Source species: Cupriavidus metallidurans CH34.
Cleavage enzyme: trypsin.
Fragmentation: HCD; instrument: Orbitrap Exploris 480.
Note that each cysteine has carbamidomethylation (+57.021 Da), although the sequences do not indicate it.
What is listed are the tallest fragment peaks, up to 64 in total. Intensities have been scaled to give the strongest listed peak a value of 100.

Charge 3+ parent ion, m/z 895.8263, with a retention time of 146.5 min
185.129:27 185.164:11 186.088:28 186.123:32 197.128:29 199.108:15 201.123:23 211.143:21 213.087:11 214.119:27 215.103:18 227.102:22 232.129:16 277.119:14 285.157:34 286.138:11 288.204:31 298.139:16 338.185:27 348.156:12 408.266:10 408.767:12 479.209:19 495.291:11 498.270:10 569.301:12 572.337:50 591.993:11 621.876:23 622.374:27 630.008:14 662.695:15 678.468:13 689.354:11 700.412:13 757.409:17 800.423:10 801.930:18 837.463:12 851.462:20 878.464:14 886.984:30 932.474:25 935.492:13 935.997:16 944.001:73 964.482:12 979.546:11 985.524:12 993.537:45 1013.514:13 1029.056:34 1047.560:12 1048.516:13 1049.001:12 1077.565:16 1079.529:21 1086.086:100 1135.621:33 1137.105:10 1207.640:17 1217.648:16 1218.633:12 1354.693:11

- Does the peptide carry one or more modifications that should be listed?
  No modification to report.

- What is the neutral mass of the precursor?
  Using (m/z − 1.00728) × 3, the mass is 2684.457 Da.

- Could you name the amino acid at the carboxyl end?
  N, asparagine.

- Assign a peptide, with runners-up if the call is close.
  LSYDPIKDFKPIANVANVANVIAVN
Confidence: 99%

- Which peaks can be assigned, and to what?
  185.13 (int(IA)), 186.09 (int(AN)), 201.12 (b2), 211.14 (int(PI)), 213.09 (int(DP)), 214.12 (y2-H2O), 215.10 (y2-NH3), 232.13 (y2), 285.16 (y3-H2O), 286.14 (y3-NH3), 479.21 (b4), 495.29 (int(PIANV)), 689.35 (b6), 700.41 (y7), 800.42 (b7-NH3), 801.93 (b14++), 851.46 (b15++), 878.46 (b16-NH3++), 886.98 (b16++), 932.47 (b8), 935.49 (b17-NH3++), 936.00 (b17-NH3++ 13C), 944.00 (b17++), 993.54 (b18++), 1029.06 (b19++), 1077.57 (b20-NH3++), 1079.53 (b9), 1086.09 (b20++), 1135.62 (b21++), 1207.64 (b10)

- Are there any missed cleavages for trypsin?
  1 altogether: after K7.